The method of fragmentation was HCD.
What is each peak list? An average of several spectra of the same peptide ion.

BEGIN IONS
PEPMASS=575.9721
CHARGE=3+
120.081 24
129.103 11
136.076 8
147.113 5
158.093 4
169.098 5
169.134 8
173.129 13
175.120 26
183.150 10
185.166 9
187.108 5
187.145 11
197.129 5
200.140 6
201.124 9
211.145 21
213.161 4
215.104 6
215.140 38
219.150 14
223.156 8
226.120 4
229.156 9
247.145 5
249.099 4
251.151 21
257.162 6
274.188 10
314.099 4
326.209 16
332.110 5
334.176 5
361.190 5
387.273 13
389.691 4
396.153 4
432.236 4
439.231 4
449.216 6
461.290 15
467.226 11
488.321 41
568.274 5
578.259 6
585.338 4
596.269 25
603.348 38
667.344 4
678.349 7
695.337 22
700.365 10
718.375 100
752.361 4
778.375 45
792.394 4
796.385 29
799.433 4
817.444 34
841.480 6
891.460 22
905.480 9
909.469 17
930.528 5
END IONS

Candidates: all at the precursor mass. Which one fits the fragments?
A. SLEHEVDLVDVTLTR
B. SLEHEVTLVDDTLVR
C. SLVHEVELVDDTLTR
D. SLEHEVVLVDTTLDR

SLEHEVTLVDDTLVR (B). In terms of matched b and y ions, the counts are 5 for A, 14 for B, 2 for C and 5 for D.

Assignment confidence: secure
Peaks accounted for: y6+ 718.375, b7-H2O+ 778.375, y4+ 488.321, y5+ 603.348, int(TL) 215.140, y7+ 817.444, b7+ 796.385, y1+ 175.120, b5+ 596.269, b8-H2O+ 891.460, b6+ 695.337, b8+ 909.469, a2+ 173.129, y3+ 387.273, b4+ 467.226, int(TL-CO) 187.145, y2+ 274.188, y6-H2O+ 700.365, int(LV-CO) 185.166, b2+ 201.124, y2-NH3+ 257.162, b5-H2O+ 578.259, int(VD) 215.104, b4-H2O+ 449.216, int(DDT) 332.110, y8+ 930.528, int(VD-CO) 187.108, int(TL-H2O) 197.129, a5+ 568.274, y7-H2O+ 799.433, a6+ 667.344, y5-H2O+ 585.338, int(LV) 213.161, int(EHE) 396.153, b7-H2O++ 389.691, y1-NH3+ 158.093, a4+ 439.231, int(DDT-H2O) 314.099